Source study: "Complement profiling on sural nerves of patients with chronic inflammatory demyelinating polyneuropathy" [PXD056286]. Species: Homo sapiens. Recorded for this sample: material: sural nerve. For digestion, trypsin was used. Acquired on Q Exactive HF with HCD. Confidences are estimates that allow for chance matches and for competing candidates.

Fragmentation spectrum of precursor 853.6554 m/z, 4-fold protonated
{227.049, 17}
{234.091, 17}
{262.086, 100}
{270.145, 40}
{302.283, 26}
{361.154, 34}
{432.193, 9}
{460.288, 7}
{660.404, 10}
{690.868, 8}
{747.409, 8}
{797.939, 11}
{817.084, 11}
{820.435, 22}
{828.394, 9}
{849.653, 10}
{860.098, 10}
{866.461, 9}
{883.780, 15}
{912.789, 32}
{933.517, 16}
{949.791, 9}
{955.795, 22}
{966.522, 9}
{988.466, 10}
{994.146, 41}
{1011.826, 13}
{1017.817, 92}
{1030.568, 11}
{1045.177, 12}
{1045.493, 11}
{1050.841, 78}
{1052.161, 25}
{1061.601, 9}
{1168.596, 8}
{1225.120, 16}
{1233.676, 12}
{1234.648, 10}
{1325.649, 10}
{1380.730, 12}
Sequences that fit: {"TC[Carbamidomethyl]VADESAENC[Carbamidomethyl]DKSLHTLFGDKLC[Carbamidomethyl]TVATLR": "99%"}
Intensity explained: 76%
Cleavages seen: 21 of 29
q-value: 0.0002
Protein match: Albumin (ALB, P02768)
Protein positions: 76-105
Observed mass: 3410.592 Da
Fragment ions:
b2+ 262.09
y27+++ 1017.82
y28+++ 1050.84
y26+++ 994.15
b3+ 361.15
y24+++ 912.79
y25+++ 955.80
y7+ 820.44
a2+ 234.09
y8+ 933.52
y21++ 1225.12
y23+++ 883.78
y12+ 1380.73
y11+ 1233.68
y21+++ 817.08
y18++ 1030.57
y14++ 797.94
y6+ 660.40
y22+++ 860.10
b4+ 432.19
y15++ 866.46
y9+ 1061.60
y17++ 966.52
y29++++ 828.39
y13++ 747.41
y12++ 690.87
y4+ 460.29